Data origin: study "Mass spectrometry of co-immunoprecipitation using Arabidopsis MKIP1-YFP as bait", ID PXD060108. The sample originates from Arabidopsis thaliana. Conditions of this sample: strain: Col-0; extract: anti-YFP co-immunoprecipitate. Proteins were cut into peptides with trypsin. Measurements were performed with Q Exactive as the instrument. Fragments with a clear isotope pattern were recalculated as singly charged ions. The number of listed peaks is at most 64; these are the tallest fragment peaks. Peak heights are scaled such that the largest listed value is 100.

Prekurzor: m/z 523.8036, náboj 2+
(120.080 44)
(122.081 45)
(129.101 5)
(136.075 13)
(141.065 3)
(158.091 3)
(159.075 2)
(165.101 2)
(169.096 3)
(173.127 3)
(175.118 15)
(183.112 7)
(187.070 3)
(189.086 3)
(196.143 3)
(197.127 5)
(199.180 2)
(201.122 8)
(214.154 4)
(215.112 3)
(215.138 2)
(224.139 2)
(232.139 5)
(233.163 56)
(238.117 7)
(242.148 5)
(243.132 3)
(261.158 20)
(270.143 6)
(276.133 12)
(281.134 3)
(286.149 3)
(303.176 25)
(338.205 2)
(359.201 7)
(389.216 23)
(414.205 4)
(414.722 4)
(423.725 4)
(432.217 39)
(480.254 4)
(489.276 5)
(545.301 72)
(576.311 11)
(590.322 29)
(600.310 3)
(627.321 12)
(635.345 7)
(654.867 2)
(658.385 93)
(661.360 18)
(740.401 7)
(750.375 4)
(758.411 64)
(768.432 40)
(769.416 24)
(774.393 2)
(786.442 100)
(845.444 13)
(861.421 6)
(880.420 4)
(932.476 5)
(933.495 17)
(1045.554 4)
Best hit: LFQLLEAGR - 99%
Modified residues: none | Molecular formula: C48H79N13O13 | Monoisotopic mass: 1045.5920 Da | Error: +0.6 ppm | Cleavages seen: 7 of 8 | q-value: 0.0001 | Measured neutral mass: 1045.593 Da
Explained peaks:
175.118  y1 +R
232.139  y2 +G
303.176  y3 +A
432.217  y4 +E
545.301  y5 +L
658.385  y6 +L
786.442  y7 +Q
261.158  b2 +LF
389.216  b3 +Q
158.091  y1-NH3
215.112  y2-NH3
286.149  y3-NH3
414.205  y4-H2O
768.432  y7-H2O
769.416  y7-NH3
233.163  a2
214.154  int QL-CO
215.138  int LE-CO
242.148  int QL
243.132  int LE
276.133  int FQ
120.080  immonium F